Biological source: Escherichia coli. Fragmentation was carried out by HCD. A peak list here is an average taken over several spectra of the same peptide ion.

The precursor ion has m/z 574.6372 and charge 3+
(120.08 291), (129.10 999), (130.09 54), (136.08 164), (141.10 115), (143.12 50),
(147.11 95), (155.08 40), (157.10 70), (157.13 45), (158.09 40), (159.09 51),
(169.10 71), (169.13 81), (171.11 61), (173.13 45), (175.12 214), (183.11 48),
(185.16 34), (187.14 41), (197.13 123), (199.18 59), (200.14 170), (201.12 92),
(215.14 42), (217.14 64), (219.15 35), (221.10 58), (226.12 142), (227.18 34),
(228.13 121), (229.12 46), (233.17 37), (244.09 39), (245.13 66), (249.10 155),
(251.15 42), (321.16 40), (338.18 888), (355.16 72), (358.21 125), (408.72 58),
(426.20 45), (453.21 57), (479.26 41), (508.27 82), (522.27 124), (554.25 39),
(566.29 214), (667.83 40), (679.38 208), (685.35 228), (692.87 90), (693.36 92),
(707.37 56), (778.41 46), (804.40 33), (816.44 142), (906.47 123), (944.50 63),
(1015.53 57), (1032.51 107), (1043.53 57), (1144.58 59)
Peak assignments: 175.12 [y(1)], 338.18 [y(2)], 453.21 [y(3)], 566.29 [y(4)], 679.38 [y(5)], 816.44 [y(6)], 408.72 [y(6)++], 944.50 [y(7)], 1015.53 [y(8)], 508.27 [y(8)++], 1144.58 [y(9)], 685.35 [y(11)++], 707.37 [b(6)], 778.41 [b(7)], 906.47 [b(8)], 1043.53 [b(9)], 522.27 [b(9)++], 692.87 [b(12)++], 158.09 [y(1)-NH3], 321.16 [y(2)-NH3], 197.13 [a(2)], 199.18 [internal LL-CO], 201.12 [internal LD-CO], 226.12 [internal PQ], 227.18 [internal LL], 229.12 [internal LD], 251.15 [internal HL], 355.16 [internal PQE], 426.20 [internal PQEA], 479.26 [internal HLLD], 554.25 [internal PQEAQ], 136.08 [immonium Y], 693.36 [b(12)++ M+1]
Assignment: Q(pyro)LKPQEAQHLLDYR
ID confidence: 99%
Next best: none close
PTMs: cyclisation to pyroglutamate on Q1
Molecular formula: C77H120N22O23
Calculated mass: 1720.8897 Da
Intensity explained: 54%
Backbone bonds with an ion: 10 of 13
Protein's organism: Escherichia coli
Stretches of unproven order: Q1-K3, P4-Q5